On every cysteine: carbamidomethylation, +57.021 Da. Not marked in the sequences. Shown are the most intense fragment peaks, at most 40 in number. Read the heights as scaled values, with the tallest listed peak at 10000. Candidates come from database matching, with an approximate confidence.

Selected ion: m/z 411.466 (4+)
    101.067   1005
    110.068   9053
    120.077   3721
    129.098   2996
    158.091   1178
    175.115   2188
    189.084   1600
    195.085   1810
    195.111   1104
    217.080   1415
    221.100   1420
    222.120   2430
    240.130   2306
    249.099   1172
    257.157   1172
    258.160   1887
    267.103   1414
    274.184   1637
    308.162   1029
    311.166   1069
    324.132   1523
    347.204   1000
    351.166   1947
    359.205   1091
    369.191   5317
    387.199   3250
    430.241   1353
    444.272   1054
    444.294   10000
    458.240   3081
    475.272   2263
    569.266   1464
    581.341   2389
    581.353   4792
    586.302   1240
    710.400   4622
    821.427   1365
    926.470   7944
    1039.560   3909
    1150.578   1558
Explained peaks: y1-NH3+ at 158.091, b2-H2O+ at 240.130, y2-NH3+ at 257.157, y2+ at 274.184, int EHG at 324.132, b6++ at 359.205, b3-H2O+ at 387.199, y4+ at 444.294, b4-H2O+ at 458.240, y5+ at 581.353, b5-H2O+ at 586.302, y6+ at 710.400, y7-H2O+ at 821.427, y8+ at 926.470, y9+ at 1039.560, y10-NH3+ at 1150.578
Match: EKFAQLSEEHGIVR
ID confidence: 90%
Alternatives: none found
Bonds covered: 6 of 13
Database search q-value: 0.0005
Protein: Major urinary protein 20 (Mup20, Q5FW60)
Observed mass: 1641.835 Da

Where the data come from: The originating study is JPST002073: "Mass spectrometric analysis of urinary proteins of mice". The sample is from Mus musculus. The study identifies urinary proteins that rise when proximal tubular endocytic uptake via megalin is lost. Urine from conditional megalin knockout mice was compared with control mice, and urine from cilastatin-treated C57BL/6J mice with vehicle-treated mice, with four mice per group and two injections per sample. Mouse urinary proteins analysed by semiquantitative LC-MS/MS on a TripleTOF 5600. Sample conditions: material: urine. The proteins had been digested by trypsin. Acquisition was done on TripleTOF 5600.